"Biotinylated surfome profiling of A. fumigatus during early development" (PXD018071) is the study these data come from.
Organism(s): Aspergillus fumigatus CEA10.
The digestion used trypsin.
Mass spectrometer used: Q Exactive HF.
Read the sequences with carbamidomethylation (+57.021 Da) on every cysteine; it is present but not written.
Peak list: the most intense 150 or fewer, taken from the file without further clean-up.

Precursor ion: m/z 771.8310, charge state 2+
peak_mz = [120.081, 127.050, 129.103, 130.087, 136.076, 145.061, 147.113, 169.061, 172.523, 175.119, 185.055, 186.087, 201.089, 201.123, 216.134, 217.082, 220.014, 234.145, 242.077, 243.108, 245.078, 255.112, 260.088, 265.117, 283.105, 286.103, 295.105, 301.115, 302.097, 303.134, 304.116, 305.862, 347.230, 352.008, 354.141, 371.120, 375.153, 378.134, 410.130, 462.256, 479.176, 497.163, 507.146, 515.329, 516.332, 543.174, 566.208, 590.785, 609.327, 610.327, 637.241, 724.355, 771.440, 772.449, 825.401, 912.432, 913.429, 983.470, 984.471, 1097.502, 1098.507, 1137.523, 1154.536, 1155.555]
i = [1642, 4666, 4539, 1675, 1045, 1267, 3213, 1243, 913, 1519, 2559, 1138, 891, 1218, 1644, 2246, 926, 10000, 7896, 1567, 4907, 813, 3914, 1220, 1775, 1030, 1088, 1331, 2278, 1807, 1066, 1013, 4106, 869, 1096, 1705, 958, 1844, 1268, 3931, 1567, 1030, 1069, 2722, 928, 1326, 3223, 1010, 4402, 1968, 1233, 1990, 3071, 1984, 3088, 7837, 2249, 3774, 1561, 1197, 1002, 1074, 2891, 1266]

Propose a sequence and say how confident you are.
1. GSDEGNASTDFDISK 0.99

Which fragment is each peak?
234.145 -> y2 | 242.077 -> b3-H2O | 912.432 -> y8 | 245.078 -> internal DE | 127.050 -> b2-H2O | 129.103 -> y1-H2O | 609.327 -> y5 | 347.230 -> y3 | 462.256 -> y4 | 260.088 -> b3 | 983.470 -> y9 | 147.113 -> y1 | 825.401 -> y7 | 1154.536 -> y11 | 302.097 -> internal DEG | 913.429 -> y8 isotope | 217.082 -> internal TD | 724.355 -> y6 | 610.327 -> y5 isotope | 283.105 -> internal EGN-H2O | 371.120 -> b4-H2O | 130.087 -> y1-NH3 | 216.134 -> y2-H2O | 120.081 -> imm. F | 243.108 -> internal GNA | 479.176 -> internal TDFD | 984.471 -> y9 isotope | 301.115 -> internal EGN | 543.174 -> b6-NH3 | 145.061 -> b2 | 201.123 -> internal IS | 186.087 -> internal NA | 304.116 -> internal STD | 286.103 -> internal STD-H2O | 375.153 -> internal ASTD

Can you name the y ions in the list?
y1, y2, y3, y4, y5, y6, y7, y8, y9 and y11.

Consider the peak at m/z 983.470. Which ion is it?
The annotation at m/z 983.470 is y9, which stands for the last 9 residues (ASTDFDISK), charge 1+.

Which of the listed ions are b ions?
b2 and b3.

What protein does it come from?
Large ribosomal subunit protein uL3 (rpl3, Q8NKF4), residues 289 to 303.